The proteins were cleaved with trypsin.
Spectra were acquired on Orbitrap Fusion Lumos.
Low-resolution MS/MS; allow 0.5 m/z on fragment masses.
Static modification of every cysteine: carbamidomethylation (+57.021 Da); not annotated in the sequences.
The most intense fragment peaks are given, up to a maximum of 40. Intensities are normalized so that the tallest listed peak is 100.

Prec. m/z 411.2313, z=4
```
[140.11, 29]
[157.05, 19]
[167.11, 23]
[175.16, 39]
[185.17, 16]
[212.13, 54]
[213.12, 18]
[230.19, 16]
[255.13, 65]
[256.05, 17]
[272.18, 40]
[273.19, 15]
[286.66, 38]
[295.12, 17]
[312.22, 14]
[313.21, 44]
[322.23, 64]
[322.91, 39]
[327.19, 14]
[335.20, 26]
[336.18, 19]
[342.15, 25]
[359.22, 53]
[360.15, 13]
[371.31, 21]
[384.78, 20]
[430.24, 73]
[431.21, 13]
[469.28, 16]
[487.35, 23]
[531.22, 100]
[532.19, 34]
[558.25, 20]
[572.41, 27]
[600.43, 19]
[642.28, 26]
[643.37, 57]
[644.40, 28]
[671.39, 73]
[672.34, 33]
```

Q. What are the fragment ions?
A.
* 175.16 = y1
* 272.18 = y2
* 295.12 = b8 3+
* 342.15 = y3-NH3
* 359.22 = y3
* 360.15 = y3 isotope
* 384.78 = b7 2+
* 430.24 = y4
* 431.21 = y4 isotope
* 469.28 = b4-H2O
* 487.35 = b4
* 531.22 = y5
* 532.19 = y5 isotope
* 572.41 = a5
* 600.43 = b5
* 642.28 = y6-NH3 or b12 2+
* 671.39 = b6
* 672.34 = b6 isotope

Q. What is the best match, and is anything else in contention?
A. RKTTLAPNTQTASPR - confident, 99%

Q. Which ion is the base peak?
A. mz=531.22; ion=y5; description=the last 5 residues (TASPR), charge 1+

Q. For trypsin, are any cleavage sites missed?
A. 2 found, after R1 and K2.

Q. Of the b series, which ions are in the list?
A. b4, b5, b6, b7 and b8.

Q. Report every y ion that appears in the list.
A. y1, y2, y3, y4 and y5.